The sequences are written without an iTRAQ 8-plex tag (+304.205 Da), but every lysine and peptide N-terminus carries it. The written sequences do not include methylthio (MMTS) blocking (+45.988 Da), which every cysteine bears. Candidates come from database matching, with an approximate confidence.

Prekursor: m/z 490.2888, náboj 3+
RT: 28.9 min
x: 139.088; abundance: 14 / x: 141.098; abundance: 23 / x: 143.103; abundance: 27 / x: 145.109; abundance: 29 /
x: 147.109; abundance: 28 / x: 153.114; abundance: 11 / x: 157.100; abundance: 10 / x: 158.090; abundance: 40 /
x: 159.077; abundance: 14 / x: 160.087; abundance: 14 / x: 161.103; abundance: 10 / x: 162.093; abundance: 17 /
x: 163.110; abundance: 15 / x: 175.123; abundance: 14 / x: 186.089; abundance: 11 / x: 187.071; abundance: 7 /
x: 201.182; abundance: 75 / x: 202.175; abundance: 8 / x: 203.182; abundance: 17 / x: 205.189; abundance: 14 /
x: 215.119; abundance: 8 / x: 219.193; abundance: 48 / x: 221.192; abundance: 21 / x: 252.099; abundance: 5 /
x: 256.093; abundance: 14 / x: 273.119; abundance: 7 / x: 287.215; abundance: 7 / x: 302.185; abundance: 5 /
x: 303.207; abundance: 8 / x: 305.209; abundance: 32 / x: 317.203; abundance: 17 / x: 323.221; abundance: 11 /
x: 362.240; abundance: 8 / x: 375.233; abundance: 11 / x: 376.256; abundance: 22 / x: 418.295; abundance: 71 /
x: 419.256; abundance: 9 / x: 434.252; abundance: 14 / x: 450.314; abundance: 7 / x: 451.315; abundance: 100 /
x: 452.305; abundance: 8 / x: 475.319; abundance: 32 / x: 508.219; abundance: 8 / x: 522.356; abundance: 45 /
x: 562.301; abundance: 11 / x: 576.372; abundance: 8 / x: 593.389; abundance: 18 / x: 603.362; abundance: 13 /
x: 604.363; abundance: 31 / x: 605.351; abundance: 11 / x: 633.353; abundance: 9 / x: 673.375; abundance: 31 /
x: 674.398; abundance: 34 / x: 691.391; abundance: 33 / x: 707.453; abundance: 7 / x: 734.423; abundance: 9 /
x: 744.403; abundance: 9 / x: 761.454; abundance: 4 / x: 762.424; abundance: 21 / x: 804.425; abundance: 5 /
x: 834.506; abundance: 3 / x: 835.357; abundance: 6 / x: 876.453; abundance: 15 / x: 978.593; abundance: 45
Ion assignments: 451.315 [y1] | 522.356 [y2] | 593.389 [y3] | 418.295 [b1] | 475.319 [b2] | 604.363 [b3] | 691.391 [b4] | 762.424 [b5] | 761.454 [y5-NH3] | 673.375 [b4-H2O] | 576.372 [a3] | 273.119 [int SAN] | 305.209 [cleaved tag]
Leading candidate: LGESANAAK
Reliability: confident
Modified residues: only the fixed ones
Theoretical neutral mass: 1467.8507 Da
Mass error: -4.1 ppm
Matched intensity: 35%
Cleavages seen: 8 of 8
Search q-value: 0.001
Protein's organism: Homo sapiens
Precursor neutral mass: 1467.845 Da

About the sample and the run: The material is from Homo sapiens. Conditions of this sample: strain: Calu-3; material: cells. Cleavage enzyme: trypsin. MS/MS acquired on TripleTOF 5600.